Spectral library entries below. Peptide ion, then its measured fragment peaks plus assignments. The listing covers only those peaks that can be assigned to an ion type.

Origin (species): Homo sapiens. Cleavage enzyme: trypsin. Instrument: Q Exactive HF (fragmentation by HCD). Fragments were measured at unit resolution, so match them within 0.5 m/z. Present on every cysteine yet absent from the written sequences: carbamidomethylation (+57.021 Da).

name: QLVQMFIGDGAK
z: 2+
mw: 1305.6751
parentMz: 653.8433
mz_array: [129.10,147.14,214.25,224.08,242.12,275.14,323.16,324.26,341.26,390.21,447.21,448.24,451.24,452.22,474.86,560.22,582.27,644.91,707.35,729.43,838.44,839.40,948.46,966.47,1014.44,1065.51]
intensity_array: [37,27,100,48,55,59,18,28,35,33,100,15,19,29,22,63,13,18,74,13,88,12,15,39,12,42]
annotation: ["y1-H2O","y1","a2","b2-H2O","b2","y3","b3-H2O","b3-NH3","b3","y4","y5","y5 isotope","b4-H2O","b4-NH3","y9-H2O++","y6","b5-H2O","p-H2O++","y7","b6-H2O","y8","y8 isotope","y9-H2O","y9","b9-H2O","y10"]
Probability: 0.99

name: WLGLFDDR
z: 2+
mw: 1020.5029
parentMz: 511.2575
mz_array: [157.09,175.11,272.12,290.09,405.12,552.20,665.28,722.35,835.49]
intensity_array: [16,29,53,45,10,13,20,100,41]
annotation: ["y1-H2O","y1","a2","y2","y3","y4","y5","y6","y7"]
Probability: 0.99

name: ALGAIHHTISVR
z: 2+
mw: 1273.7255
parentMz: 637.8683
mz_array: [157.12,175.12,185.21,242.17,285.28,313.20,344.16,356.89,361.17,416.36,425.31,517.34,535.37,545.88,563.44,575.37,576.40,593.39,712.39,713.56,849.38,850.44,962.60,1090.66]
intensity_array: [30,26,15,40,18,32,11,12,26,16,41,15,14,29,18,52,18,12,100,23,77,27,19,30]
annotation: ["a2 or y1-H2O","y1","b2","b3","a4","b4","y3-NH3","y6++","y3","y7-H2O++","y7++","y9++","a6","y10++","b6","y5","y5 isotope","y11-H2O++","y6","y6 isotope","y7","y7 isotope","y8","y10"]
Probability: 0.99

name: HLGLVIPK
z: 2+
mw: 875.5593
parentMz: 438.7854
mz_array: [129.13,147.15,223.15,226.13,244.17,251.11,290.14,308.14,357.28,393.28,421.23,422.27,492.32,520.29,521.26,633.39]
intensity_array: [31,35,42,25,100,52,8,16,7,16,54,7,30,58,11,13]
annotation: ["y1-H2O","y1","a2","y2-H2O","y2","b2","b3-H2O","b3","y3","a4","b4","b4 isotope","a5","b5","b5 isotope","b6"]
Probability: 0.99

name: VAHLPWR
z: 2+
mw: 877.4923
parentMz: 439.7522
mz_array: [143.16,171.12,175.11,290.16,308.19,344.19,354.62,361.09,390.26,421.24,458.26,459.30,554.40,571.30,572.27,708.39]
intensity_array: [11,6,31,5,30,5,20,7,7,9,100,12,6,46,11,17]
annotation: ["a2","b2","y1","b3-H2O","b3","y2-NH3","y5++","y2","y6++","b4","y3","y3 isotope","y4-NH3","y4","y4 isotope","y5"]
Probability: 0.99